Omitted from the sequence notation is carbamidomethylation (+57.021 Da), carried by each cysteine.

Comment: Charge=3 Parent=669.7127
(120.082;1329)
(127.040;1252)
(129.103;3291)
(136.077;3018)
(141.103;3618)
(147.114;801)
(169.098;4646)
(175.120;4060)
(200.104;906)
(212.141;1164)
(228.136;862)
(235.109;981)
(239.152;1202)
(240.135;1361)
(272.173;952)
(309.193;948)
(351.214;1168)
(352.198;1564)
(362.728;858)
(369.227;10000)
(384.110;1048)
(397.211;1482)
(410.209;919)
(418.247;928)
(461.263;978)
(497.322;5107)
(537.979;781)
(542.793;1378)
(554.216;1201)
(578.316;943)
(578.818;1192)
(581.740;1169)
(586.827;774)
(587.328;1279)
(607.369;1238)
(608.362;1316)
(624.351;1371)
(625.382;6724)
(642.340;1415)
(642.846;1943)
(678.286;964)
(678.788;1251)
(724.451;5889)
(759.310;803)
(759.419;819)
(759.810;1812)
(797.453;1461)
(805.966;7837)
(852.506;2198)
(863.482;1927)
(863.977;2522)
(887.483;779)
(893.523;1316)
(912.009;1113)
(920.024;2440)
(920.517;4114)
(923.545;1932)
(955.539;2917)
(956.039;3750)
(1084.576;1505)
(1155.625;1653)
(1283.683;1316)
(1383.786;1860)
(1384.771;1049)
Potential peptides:
1. PALDARPSLYAQVQKPPR (confident)
Mass error: +5.0 ppm; Intensity explained: 74%; Backbone bonds with an ion: 14 of 17; Protein: Cadherin-5 (CDH5, P33151); Precursor neutral mass: 2006.116 Da; Residues the ladder does not order: A5-R6, P7-L9
Fragment annotation: 369.227 y3; 805.966 y14++; 625.382 y5; 724.451 y6; 497.322 y4; 169.098 b2; 175.120 y1; 956.039 y17++ isotope; 141.103 a2; 136.077 imm(Y); 955.539 y17++; 863.977 y15++ isotope; 920.024 y16++; 852.506 y7; 642.846 b12++ isotope; 923.545 y8; 863.482 y15++; 1383.786 y12; 1155.625 b11; 352.198 y3-NH3; 1084.576 b10; 397.211 b4; 797.453 y14-NH3++; 642.340 b12++; 542.793 b10++; 624.351 b6; 608.362 y5-NH3; 1283.683 b12; 578.818 b11++ isotope; 351.214 y3-H2O; 235.109 internal YA; 461.263 b9++; 272.173 y2; 578.316 b11++; 418.247 y7-NH3++; 200.104 internal AQ; 228.136 internal QV; 362.728 y6++

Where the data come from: Taxon: Homo sapiens. Digest: trypsin. For these spectra the fragmentation method was HCD.